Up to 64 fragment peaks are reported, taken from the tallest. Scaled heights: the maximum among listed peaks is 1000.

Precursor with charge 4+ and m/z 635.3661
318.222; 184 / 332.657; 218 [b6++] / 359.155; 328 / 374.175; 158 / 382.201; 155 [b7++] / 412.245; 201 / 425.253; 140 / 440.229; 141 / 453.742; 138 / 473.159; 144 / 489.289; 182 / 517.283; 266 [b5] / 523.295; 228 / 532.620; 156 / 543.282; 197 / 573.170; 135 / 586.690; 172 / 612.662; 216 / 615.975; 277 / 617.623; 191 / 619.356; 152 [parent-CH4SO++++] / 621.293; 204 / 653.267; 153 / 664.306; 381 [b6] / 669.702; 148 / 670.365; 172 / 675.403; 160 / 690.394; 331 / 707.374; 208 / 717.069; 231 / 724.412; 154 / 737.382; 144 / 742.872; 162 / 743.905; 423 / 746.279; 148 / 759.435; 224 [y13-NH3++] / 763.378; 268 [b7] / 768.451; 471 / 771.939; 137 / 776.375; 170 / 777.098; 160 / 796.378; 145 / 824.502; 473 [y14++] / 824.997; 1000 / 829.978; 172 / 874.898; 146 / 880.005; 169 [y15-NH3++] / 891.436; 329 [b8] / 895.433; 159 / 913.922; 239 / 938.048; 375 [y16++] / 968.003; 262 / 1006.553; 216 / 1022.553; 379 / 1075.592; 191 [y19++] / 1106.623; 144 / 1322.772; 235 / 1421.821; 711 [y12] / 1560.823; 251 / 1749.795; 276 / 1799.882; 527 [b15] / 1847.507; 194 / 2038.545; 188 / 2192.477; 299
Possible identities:
* KIM[Oxidation]GAM[Oxidation]VQIITYRDFLPLVLGK (0.90)
Monoisotopic mass: 2537.4114 Da | Mass error: +9.4 ppm | Cleavages seen: 7 of 21 | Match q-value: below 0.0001 | Species: Homo sapiens | Observed mass: 2537.435 Da | Residues whose order the peaks leave open: K1-M3, G4-A5, T11-F15, L16-K22

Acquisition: In terms of species, the sample is from Homo sapiens. The study examines protein persulfidation and total proteome changes in esophageal epithelium across healthy squamous, reflux-exposed (GERD) and metaplastic (Barrett's esophagus) tissue from patients. Experimental models altering hydrogen sulfide levels are also used. Sample details: material: esophageal biopsy. The digesting enzyme was trypsin. Spectra from timsTOF Pro 2.